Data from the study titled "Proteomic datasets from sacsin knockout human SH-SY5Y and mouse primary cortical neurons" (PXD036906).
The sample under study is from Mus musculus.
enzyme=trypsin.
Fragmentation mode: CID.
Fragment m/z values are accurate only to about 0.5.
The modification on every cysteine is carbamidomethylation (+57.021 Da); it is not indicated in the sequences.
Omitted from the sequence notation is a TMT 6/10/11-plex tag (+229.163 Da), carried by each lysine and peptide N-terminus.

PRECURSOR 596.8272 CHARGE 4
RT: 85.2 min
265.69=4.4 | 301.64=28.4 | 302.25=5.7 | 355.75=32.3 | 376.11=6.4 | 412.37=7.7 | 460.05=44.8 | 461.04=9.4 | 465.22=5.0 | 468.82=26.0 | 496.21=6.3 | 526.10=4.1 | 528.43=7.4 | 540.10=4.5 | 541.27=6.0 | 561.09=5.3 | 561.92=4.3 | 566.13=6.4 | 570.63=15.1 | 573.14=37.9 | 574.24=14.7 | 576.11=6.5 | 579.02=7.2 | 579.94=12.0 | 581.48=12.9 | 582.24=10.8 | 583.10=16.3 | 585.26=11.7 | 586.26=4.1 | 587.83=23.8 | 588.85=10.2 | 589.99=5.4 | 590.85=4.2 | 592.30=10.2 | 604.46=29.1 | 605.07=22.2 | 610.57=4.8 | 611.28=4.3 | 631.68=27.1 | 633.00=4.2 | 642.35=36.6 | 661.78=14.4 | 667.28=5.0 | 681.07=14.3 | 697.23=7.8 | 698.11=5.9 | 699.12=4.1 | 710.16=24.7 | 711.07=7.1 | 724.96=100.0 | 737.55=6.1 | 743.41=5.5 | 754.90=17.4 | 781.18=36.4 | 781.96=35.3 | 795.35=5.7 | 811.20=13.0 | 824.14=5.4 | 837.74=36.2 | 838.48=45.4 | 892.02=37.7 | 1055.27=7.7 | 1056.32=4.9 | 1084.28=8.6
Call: RTDFLEATGLDLLHLGNNR
Assignment confidence: 0.99
Calculated mass: 2383.2811 Da; Mass error: -0.6 ppm; Bonds covered: 10 of 18; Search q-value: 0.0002; Protein match: SLIT and NTRK-like protein 5 (Slitrk5, Q810B7)
Peaks accounted for:
ion	m/z
b3^2	301.64
y6^2	355.75
y4	460.05
y4 13C	461.04
y8^2	468.82
b6^2	496.21
y9^2	526.10
y5	573.14
y10^2	583.10
b3-NH3	585.26
b3-NH3 13C	586.26
precursor-H2O^4	592.30
b15^3	642.35
y12^2	661.78
y13^2	697.23
y6	710.16
y6 13C	711.07
b11^2	724.96
b12^2	781.18
b13^2	837.74
y16^2	892.02